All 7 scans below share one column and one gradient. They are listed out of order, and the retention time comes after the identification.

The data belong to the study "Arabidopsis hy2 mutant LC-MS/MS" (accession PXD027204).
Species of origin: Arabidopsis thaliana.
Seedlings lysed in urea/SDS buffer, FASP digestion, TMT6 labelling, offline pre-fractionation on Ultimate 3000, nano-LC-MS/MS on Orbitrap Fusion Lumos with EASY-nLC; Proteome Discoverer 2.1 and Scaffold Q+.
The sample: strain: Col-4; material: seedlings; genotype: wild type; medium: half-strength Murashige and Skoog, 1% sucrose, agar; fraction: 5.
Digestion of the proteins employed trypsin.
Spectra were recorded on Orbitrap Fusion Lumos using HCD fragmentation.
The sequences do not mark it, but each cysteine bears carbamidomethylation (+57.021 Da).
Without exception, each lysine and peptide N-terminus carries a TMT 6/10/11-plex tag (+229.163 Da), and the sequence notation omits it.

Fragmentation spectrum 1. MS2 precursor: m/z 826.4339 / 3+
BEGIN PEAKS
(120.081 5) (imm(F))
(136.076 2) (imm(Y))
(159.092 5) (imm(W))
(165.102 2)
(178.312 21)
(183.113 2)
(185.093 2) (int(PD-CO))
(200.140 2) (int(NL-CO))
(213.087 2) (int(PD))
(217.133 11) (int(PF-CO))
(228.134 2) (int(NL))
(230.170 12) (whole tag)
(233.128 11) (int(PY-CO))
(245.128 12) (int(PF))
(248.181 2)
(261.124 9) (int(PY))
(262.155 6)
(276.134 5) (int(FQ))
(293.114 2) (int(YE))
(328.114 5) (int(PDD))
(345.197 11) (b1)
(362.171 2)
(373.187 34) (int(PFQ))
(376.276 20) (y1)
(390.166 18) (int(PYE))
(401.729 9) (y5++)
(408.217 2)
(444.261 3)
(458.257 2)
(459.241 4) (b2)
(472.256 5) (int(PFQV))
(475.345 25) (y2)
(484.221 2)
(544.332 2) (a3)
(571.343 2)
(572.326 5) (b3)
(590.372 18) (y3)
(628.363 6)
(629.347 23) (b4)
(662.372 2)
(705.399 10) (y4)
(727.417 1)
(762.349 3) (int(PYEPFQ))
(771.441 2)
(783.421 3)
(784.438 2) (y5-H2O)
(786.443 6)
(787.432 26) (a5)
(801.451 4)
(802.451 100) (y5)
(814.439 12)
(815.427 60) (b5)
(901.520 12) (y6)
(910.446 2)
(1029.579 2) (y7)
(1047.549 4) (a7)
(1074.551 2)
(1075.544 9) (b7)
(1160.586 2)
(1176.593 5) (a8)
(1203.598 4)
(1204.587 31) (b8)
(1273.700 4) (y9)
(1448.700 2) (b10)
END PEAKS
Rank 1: N[Deamidated]NLGWPYEPFQVPDDVK
Estimated confidence: 95%
Eluted at 98.8 min

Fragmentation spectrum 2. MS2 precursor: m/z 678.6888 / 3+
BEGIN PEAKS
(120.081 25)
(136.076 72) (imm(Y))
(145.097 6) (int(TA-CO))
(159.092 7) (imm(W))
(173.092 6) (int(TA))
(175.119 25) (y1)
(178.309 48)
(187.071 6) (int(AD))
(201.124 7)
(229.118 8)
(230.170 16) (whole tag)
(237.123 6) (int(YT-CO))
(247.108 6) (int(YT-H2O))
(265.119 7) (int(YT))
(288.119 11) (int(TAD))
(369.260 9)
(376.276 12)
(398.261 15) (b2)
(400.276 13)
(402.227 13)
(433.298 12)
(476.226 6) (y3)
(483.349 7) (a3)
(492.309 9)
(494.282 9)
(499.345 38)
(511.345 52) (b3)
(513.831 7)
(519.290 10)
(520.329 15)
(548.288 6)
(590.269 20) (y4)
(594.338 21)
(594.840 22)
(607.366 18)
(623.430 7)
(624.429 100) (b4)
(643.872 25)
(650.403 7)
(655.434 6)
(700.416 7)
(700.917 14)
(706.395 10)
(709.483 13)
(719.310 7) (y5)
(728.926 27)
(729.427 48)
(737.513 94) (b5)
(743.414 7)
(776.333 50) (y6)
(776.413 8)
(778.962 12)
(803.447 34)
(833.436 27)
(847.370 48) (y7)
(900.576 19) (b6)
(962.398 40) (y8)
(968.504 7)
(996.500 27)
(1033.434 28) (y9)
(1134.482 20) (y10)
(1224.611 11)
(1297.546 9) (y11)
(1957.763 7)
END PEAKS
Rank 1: PAILLYTADAGENWDR
Estimated confidence: 99%
Eluted at 96.9 min

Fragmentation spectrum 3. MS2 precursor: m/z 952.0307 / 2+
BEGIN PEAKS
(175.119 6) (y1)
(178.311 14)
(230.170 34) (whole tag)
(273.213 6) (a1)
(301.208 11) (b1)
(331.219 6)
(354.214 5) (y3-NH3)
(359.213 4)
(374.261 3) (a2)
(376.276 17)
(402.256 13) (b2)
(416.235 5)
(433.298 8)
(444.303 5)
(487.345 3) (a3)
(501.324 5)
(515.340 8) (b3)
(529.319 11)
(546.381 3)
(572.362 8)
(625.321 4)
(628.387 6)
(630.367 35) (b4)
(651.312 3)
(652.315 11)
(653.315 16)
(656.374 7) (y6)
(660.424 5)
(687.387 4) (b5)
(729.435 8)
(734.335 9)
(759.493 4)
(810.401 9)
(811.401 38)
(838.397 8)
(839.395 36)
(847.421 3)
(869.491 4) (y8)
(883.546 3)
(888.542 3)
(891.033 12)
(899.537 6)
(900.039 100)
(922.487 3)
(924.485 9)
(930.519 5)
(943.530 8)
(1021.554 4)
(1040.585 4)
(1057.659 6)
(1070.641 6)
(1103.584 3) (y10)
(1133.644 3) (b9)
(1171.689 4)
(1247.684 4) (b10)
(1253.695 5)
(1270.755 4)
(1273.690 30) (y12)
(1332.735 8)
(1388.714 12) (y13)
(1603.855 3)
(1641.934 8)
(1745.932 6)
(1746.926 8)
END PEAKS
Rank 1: ATLN[Deamidated]GISFVNPSTPVR
Estimated confidence: 99%
Eluted at 80.4 min

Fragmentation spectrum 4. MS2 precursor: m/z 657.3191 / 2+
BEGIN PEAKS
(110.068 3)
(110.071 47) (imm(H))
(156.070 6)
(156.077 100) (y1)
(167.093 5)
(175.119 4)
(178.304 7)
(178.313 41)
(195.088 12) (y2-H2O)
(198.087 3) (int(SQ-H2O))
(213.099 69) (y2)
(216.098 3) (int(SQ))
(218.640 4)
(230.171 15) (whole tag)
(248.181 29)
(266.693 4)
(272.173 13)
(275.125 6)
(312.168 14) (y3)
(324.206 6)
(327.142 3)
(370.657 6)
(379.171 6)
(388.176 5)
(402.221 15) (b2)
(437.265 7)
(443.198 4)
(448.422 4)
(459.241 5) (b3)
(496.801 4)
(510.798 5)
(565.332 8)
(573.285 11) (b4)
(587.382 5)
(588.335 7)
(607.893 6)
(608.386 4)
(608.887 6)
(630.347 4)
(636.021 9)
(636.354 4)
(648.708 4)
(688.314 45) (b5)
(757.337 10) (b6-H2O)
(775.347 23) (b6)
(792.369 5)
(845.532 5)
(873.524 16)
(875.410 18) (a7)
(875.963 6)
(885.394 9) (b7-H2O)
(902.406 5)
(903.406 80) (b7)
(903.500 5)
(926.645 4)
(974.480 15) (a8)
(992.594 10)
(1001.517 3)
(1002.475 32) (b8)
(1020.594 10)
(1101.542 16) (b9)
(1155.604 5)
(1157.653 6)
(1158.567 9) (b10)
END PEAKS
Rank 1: GDGNDSQVVGH
Estimated confidence: 99%
Eluted at 12.6 min

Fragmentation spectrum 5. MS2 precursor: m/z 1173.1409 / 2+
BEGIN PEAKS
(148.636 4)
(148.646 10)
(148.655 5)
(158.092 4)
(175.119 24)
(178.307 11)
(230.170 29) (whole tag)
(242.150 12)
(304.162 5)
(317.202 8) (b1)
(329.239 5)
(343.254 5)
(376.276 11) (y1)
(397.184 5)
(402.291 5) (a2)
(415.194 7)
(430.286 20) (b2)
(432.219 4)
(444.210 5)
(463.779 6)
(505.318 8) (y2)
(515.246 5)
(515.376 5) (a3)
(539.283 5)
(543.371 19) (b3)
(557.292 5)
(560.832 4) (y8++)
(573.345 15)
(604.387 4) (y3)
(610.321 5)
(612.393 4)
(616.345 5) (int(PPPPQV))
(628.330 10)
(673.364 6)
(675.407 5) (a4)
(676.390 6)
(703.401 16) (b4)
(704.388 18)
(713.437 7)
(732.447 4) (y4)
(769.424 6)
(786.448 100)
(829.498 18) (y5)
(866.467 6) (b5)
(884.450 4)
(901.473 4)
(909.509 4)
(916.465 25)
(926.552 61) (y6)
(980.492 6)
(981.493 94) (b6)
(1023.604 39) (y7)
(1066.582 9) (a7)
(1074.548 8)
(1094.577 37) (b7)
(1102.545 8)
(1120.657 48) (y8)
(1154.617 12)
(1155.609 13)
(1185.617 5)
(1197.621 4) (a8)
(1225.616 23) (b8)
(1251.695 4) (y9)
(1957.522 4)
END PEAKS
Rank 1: SLLCYDIMPPPPQVEK
Estimated confidence: 99%
Eluted at 94.0 min

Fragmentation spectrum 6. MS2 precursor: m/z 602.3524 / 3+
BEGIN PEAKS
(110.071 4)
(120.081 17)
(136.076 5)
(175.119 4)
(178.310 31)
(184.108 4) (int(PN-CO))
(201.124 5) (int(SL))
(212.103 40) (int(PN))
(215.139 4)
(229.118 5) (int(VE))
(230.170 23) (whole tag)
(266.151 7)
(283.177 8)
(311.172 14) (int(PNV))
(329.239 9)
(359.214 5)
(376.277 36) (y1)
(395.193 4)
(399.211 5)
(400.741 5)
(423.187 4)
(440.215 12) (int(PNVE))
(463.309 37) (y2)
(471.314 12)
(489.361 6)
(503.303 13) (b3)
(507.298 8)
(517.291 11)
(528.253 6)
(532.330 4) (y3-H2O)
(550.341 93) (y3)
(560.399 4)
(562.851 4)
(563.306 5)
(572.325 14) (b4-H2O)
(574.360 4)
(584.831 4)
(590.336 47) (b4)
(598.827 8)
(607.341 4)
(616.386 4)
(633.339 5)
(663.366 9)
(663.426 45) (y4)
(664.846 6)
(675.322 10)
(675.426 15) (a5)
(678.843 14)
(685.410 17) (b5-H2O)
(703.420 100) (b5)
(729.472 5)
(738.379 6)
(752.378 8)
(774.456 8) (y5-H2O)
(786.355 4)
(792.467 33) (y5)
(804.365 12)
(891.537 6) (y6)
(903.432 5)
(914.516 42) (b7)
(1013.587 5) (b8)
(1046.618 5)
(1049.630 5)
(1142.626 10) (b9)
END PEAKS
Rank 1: SSVSLPNVEISSK
Estimated confidence: 99%
Eluted at 71.0 min

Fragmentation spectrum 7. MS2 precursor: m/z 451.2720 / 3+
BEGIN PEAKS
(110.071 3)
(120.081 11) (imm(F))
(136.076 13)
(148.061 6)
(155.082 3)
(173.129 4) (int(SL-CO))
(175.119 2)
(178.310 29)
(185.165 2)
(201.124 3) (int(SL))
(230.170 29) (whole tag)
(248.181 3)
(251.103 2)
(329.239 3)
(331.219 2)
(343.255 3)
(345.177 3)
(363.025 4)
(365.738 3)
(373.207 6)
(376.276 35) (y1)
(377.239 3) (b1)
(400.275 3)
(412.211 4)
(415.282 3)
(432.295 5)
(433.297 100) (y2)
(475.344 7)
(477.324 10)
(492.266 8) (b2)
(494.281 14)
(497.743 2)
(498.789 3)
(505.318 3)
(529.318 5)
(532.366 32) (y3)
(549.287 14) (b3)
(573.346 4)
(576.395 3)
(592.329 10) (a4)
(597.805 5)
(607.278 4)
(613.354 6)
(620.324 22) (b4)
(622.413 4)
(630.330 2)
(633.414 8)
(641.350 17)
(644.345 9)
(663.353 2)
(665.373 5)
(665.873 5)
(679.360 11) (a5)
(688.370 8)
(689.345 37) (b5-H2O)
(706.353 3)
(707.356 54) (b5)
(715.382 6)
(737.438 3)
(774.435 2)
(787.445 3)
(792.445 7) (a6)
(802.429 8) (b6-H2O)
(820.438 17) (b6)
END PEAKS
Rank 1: FN[Deamidated]GASLVGK
Estimated confidence: 99%
Eluted at 69.1 min